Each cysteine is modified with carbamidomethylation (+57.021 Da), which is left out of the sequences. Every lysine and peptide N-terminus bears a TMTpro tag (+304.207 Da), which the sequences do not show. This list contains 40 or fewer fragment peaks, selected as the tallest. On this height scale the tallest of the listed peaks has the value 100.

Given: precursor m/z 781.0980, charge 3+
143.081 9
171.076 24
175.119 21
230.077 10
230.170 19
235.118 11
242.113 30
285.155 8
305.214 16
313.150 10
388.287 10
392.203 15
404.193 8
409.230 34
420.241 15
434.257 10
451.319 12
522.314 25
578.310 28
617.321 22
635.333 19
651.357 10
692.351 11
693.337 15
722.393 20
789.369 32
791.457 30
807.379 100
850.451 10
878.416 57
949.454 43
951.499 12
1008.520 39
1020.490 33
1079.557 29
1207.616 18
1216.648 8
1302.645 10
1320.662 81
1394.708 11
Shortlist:
1. ESGDKPEAQKPNE | more likely than not
Precursor neutral mass: 2340.272 Da
Ions assigned: {"y4+": 791.457, "b3+": 578.310, "cleaved tag": 305.214, "b4+": 693.337, "b1+": 434.257, "y8+": 1216.648}

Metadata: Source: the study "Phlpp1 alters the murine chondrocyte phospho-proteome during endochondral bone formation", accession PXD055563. Source species: Mus musculus. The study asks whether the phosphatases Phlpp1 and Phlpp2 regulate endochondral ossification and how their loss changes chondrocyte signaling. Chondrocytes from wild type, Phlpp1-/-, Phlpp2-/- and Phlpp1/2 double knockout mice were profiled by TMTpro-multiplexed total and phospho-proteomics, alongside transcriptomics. Sample conditions: material: chondrocytes; extract: total protein (unenriched); fraction: 07. The proteins had been digested by trypsin. Recorded on Orbitrap Fusion Lumos.